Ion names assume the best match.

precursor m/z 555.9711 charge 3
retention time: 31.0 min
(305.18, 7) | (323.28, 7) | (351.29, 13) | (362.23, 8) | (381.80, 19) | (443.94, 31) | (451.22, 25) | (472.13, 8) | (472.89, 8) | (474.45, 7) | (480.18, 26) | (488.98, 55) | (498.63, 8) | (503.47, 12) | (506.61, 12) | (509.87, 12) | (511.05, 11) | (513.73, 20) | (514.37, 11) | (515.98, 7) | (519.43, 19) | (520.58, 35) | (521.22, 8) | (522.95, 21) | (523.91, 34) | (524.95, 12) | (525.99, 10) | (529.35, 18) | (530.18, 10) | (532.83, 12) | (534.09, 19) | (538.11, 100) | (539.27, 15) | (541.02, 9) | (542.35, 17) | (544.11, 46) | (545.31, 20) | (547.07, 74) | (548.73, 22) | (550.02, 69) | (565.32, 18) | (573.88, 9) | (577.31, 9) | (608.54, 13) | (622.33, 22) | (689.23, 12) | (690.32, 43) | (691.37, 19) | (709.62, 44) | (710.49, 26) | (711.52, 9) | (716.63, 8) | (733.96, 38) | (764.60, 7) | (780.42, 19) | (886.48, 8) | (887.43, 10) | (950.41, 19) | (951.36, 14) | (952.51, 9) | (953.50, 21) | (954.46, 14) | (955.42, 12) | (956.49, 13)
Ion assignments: {"b3 or y4 2+": 362.23, "b8 2+": 443.94, "y1": 451.22, "b9 2+": 472.13, "y7 2+": 488.98, "b10 2+": 522.95, "precursor-H2O 3+": 550.02, "y2": 565.32, "b5": 577.31, "b12 2+": 608.54, "y3": 622.33, "b6": 690.32, "b6 iso1": 691.37, "y5": 780.42, "b8": 886.48}
Top hit: HSHSQLPVGTGNK[TMTpro]
Probability: 99%
Could also be: n/a
Calculated mass: 1664.8919 Da; Mass error: -0.3 ppm; Protein: Cyclin-T1 (CCNT1, O60563); Position in protein: 528-540; Species: Homo sapiens; Neutral mass: 1664.891 Da

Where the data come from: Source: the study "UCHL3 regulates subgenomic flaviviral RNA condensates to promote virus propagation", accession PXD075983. The sample material stems from Homo sapiens. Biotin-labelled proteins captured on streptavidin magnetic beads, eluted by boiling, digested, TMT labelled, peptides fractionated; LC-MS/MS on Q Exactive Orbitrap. Sample conditions: strain: HEK293; material: streptavidin pulldown of cell lysate; extract: biotinylated proteins (BASU proximity labelling, streptavidin enrichment); mixed conditions: ZIKV sfRNA-BoxB or control RNA motif, Zika virus or mock infection. Enzyme: trypsin. Instrument and fragmentation method: Q Exactive HF, CID. Fragment m/z values are accurate only to about 0.5.